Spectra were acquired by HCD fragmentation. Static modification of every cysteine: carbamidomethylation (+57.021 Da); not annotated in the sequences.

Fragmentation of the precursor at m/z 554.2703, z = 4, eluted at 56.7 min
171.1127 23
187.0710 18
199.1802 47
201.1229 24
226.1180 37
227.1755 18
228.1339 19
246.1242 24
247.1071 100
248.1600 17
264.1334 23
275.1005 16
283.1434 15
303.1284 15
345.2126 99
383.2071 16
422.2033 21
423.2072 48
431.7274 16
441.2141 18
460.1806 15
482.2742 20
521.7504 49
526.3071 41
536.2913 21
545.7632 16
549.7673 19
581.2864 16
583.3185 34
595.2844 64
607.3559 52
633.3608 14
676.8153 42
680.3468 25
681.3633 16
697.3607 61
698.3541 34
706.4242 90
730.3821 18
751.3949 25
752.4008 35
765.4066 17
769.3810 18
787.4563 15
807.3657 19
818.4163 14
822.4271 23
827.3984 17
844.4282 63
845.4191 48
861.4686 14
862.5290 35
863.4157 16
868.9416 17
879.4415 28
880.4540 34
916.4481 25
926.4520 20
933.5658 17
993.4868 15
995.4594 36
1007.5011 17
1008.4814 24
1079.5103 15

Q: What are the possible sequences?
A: QYADTVRPEFYFNTHPTK [almost certain]

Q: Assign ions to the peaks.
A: [(248.1600, "y2"), (264.1334, "a2"), (275.1005, "b2-NH3"), (345.2126, "y3"), (460.1806, "b4-H2O"), (482.2742, "y4"), (521.7504, "b9-H2O^2"), (549.7673, "p-H2O^4"), (583.3185, "y5"), (595.2844, "b10-H2O^2"), (676.8153, "b11-H2O^2"), (697.3607, "y6"), (807.3657, "b13-H2O^2"), (818.4163, "y13^2"), (827.3984, "y7-NH3"), (844.4282, "y7"), (868.9416, "y14^2"), (926.4520, "y15^2"), (1007.5011, "y8")]